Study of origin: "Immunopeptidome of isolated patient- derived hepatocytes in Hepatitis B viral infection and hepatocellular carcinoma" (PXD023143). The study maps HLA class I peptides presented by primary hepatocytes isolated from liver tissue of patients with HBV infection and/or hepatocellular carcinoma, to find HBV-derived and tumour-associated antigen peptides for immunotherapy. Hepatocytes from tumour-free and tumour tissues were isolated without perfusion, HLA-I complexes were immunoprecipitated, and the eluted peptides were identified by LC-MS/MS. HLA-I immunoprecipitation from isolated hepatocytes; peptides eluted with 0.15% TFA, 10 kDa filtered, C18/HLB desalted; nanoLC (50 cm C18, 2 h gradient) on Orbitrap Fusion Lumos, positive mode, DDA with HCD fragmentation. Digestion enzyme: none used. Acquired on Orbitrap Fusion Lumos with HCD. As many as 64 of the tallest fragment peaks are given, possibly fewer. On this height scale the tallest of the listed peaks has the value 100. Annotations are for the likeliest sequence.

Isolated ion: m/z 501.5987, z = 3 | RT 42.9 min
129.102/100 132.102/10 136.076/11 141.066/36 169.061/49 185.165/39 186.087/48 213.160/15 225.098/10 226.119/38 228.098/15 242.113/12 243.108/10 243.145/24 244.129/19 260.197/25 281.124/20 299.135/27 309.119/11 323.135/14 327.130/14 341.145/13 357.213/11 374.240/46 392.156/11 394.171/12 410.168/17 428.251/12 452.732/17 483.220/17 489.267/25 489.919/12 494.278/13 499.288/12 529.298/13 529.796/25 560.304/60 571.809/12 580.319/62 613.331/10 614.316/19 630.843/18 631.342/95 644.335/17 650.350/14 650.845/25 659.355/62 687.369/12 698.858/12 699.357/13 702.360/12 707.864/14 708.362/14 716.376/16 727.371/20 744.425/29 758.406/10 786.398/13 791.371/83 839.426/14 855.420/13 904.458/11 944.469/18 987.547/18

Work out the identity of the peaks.
132.102,y1 +L
260.197,y2 +K
374.240,y3 +N
489.267,y4 +D
560.304,y5 +A
631.342,y6 +A
744.425,y7 +I
987.547,y9 +DK
494.278,y9^2
529.796,y10^2 +A
580.319,y11^2 +T
630.843,y12^2 +T
659.355,y13^2 +G
716.376,y14^2 +N
186.087,b2 +AN
243.108,b3 +G
357.213,y3-NH3
613.331,y6-H2O
614.316,y6-NH3
428.251,y8-NH3^2
571.809,y11-NH3^2
650.350,y13-H2O^2
650.845,y13-NH3^2
707.864,y14-NH3^2
169.061,b2-NH3
225.098,b3-H2O
327.130,b4-NH3
855.420,b9-NH3
243.145,int NK
244.129,int DK
708.362,y14-NH3^2 isotope

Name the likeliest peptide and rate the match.
ANGTTADKIAADNKL (confidence 0.99)